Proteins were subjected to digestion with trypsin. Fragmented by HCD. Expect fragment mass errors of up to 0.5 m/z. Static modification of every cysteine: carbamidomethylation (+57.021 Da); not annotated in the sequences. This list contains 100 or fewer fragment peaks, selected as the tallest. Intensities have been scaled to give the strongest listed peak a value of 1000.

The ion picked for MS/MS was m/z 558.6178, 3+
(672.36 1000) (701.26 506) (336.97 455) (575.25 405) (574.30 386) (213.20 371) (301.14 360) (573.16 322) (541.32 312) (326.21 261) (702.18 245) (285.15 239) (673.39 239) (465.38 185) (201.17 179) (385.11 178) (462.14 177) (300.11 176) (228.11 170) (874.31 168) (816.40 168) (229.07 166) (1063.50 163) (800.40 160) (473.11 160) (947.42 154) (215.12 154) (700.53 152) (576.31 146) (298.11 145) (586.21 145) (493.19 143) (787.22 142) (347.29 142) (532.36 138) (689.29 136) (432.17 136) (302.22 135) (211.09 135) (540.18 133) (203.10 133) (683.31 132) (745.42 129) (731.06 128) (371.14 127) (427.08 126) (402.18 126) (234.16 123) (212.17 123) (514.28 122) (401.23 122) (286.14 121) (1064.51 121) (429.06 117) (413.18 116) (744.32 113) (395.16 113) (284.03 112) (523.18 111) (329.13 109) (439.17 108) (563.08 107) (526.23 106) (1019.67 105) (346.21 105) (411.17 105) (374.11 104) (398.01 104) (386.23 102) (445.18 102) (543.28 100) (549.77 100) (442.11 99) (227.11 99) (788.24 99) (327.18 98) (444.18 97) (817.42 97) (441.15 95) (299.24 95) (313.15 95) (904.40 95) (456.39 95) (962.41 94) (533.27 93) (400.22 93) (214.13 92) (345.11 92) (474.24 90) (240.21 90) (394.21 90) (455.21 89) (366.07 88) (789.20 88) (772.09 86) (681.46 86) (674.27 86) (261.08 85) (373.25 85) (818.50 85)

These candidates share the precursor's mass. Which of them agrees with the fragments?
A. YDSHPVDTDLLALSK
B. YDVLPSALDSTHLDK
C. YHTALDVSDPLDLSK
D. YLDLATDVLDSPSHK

C, i.e. YHTALDVSDPLDLSK. b and y ions with a match: 4 for A, 2 for B, 19 for C and 6 for D.

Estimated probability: 0.99
Interpreted peaks:
- y2, 234.16
- b2, 301.14
- y3-H2O, 329.13
- y6^2, 336.97
- a3, 374.11
- y7^2, 394.21
- b3, 402.18
- b8^2 or y4-H2O, 444.18
- y4-NH3 or a4, 445.18
- y4, 462.14
- b4, 473.11
- b10-H2O^2, 541.32
- y5, 575.25
- y5 13C, 576.31
- b5, 586.21
- y6, 672.36
- y6 13C, 673.39
- b6, 701.26
- b6 13C, 702.18
- b7, 800.40
- y8, 874.31